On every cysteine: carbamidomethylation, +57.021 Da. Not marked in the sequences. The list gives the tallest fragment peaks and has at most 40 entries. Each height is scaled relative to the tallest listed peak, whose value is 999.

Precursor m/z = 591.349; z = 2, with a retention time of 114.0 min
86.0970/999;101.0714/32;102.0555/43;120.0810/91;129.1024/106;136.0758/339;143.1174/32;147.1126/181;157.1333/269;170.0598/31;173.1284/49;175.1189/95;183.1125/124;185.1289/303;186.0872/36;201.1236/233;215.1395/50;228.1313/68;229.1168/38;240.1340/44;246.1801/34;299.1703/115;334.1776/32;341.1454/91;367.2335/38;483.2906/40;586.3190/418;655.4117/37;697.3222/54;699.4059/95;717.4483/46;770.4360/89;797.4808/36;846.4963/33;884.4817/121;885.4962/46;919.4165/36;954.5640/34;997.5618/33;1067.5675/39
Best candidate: ALLNALPAGDVK 99%
Formula: C53H92N14O16
Calculated monoisotopic mass: 1180.6816 Da
Intensity explained: 63%
Bond coverage: 7 of 11
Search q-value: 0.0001
Source protein: PDZ domain-containing protein (THAPSDRAFT_21595, B8BWS4)
Measured neutral mass: 1180.683 Da
Order not fixed by the main ion series: A1-L2, P7-D10
Ions assigned: 147.11 y1 | 246.18 y2 | 586.32 y6 | 699.41 y7 | 770.44 y8 | 884.48 y9 | 997.56 y10 | 185.13 b2 | 483.29 b5 | 129.10 y1-18 | 157.13 a2 | 186.09 int(NA) | 299.17 int(LNA) | 341.15 int(PAGD) | 86.10 L/I immonium

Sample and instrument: Experimental condition: organism: Thalassiosira pseudonana; strain: CCMP1335; material: whole cells; treatment: zinc added (no cobalt); time: log phase; medium: EDTA-buffered trace metal seawater medium. For digestion, trypsin was used. Instrument for these spectra: Q Exactive.